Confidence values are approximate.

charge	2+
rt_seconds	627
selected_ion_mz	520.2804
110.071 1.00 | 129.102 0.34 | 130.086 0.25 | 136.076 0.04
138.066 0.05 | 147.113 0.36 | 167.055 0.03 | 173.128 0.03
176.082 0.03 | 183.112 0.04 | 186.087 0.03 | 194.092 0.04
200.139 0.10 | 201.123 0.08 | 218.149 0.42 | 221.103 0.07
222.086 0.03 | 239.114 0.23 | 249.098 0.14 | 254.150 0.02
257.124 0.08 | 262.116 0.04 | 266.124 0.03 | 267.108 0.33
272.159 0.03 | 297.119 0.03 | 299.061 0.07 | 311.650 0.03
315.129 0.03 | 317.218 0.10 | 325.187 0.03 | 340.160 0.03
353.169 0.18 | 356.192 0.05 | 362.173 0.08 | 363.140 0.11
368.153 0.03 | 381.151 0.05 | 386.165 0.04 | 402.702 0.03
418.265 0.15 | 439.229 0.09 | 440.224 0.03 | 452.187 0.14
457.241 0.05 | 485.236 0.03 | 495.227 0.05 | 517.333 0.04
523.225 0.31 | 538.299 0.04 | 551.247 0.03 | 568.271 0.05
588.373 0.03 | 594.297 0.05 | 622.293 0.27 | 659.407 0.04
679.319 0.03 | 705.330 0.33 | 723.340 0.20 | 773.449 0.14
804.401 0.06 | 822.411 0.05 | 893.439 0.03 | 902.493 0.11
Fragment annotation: y1+ +K 147.113 | y2+ +A 218.149 | y3+ +V 317.218 | y4+ +T 418.265 | y5+ +V 517.333 | y6+ +A 588.373 | y7+ +A 659.407 | y8+ +N 773.449 | y9+ +E 902.493 | b2+ +HE 267.108 | b3+ +N 381.151 | b4+ +A 452.187 | b5+ +A 523.225 | b5++ 262.116 | b6+ +V 622.293 | b6++ 311.650 | b7+ +T 723.340 | b7++ 362.173 | b8+ +V 822.411 | b9+ +A 893.439 | y1-H2O+ 129.102 | y1-NH3+ 130.086 | y2-H2O+ 200.139 | y2-NH3+ 201.123 | b2-H2O+ 249.098 | b3-H2O+ 363.140 | b7-H2O+ 705.330 | b7-H2O++ 353.169 | b8-H2O+ 804.401 | b8-H2O++ 402.702 | a2+ 239.114 | a5+ 495.227 | a6+ 594.297 | int(NA) 186.087 | int(AVT-H2O) 254.150 | int(NAA) 257.124 | int(AVT) 272.159 | int(ENA-H2O) 297.119 | int(ENA) 315.129 | int(NAAV) 356.192 | int(ENAA) 386.165 | imm. H 110.071
Peptide: HENAAVTVAK
ID confidence: 0.99
Molecular formula: C44H74N14O15; Error: +0.4 ppm; Backbone bonds with an ion: 9 of 9; Neutral mass: 1038.546 Da; Order not shown by the fragments: none

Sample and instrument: The digest was prepared with trypsin. The instrument in this experiment was Q Exactive; ions were fragmented by HCD.